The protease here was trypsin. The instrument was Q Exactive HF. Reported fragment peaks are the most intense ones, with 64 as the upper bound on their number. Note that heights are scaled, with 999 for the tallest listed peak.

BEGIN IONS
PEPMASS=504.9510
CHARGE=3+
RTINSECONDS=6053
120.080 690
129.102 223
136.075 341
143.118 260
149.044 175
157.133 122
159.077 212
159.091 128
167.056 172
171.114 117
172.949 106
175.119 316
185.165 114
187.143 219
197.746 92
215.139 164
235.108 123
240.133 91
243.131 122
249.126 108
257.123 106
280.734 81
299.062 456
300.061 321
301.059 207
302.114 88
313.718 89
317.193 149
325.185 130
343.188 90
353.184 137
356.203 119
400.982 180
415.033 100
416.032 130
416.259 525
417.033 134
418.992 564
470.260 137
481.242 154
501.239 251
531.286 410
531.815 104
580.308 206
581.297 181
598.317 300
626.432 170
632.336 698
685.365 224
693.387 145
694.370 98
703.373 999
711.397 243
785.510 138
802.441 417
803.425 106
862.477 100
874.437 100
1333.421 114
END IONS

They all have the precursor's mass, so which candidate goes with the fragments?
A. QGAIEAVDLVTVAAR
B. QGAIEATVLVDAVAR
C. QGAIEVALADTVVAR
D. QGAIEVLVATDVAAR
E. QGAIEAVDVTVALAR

D, that is, QGAIEVLVATDVAAR.

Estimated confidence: confident
Fragment annotation:
143.118 → internal VA-28
171.114 → internal VA
175.119 → y1
215.139 → internal IE-28
243.131 → internal IE
257.123 → b3
317.193 → y3
343.188 → y7-18^2
353.184 → b4-17
416.259 → y4
481.242 → b5-18
531.286 → y5
580.308 → b6-18
581.297 → b6-17
598.317 → b6
632.336 → y6
685.365 → y7-18
693.387 → b7-18
694.370 → b7-17
703.373 → y7
711.397 → b7
802.441 → y8